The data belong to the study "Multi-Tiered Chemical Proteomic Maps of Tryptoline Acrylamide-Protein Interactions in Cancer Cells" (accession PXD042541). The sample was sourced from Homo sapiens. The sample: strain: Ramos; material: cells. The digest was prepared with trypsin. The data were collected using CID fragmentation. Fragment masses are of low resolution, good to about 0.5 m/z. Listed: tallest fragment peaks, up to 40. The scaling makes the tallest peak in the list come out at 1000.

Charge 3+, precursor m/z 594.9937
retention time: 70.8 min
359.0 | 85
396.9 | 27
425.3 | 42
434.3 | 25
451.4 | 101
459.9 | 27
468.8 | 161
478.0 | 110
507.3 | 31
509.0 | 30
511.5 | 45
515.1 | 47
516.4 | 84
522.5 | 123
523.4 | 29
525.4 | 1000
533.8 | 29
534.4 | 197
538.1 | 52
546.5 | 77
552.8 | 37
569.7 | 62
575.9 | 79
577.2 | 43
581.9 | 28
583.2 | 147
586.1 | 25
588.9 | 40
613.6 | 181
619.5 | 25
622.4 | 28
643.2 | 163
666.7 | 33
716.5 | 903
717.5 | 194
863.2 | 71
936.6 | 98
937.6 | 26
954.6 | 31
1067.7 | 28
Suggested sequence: [TMTpro]-TSESTGSLPSPFLR (confidence 90%)
Modified residues: a TMTpro tag on the N-terminus
Theoretical neutral mass: 1781.9484 Da
Precursor mass error: +6.1 ppm
Intensity explained: 68%
Bonds covered: 5 of 13
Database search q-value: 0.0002
Neutral mass: 1781.959 Da
Residues the ladder does not order: T1-E3, T5-S7, S10-R14
Peak annotations:
359.0 | 85 y6++
396.9 | 27 unknown
425.3 | 42 unknown
434.3 | 25 unknown
451.4 | 101 unknown
459.9 | 27 unknown
468.8 | 161 b7-H2O++
478.0 | 110 b7++
507.3 | 31 unknown
509.0 | 30 unknown
511.5 | 45 unknown
515.1 | 47 unknown
516.4 | 84 unknown
522.5 | 123 unknown
523.4 | 29 unknown
525.4 | 1000 b8-H2O++
533.8 | 29 unknown
534.4 | 197 b8++
538.1 | 52 y10++
546.5 | 77 unknown
552.8 | 37 unknown
569.7 | 62 unknown
575.9 | 79 unknown
577.2 | 43 unknown
581.9 | 28 unknown
583.2 | 147 b9++
586.1 | 25 unknown
588.9 | 40 unknown
613.6 | 181 unknown
619.5 | 25 y5
622.4 | 28 b3
643.2 | 163 unknown
666.7 | 33 unknown
716.5 | 903 y6
717.5 | 194 y6 iso1
863.2 | 71 unknown
936.6 | 98 b7-H2O
937.6 | 26 b7-H2O iso1
954.6 | 31 b7
1067.7 | 28 b8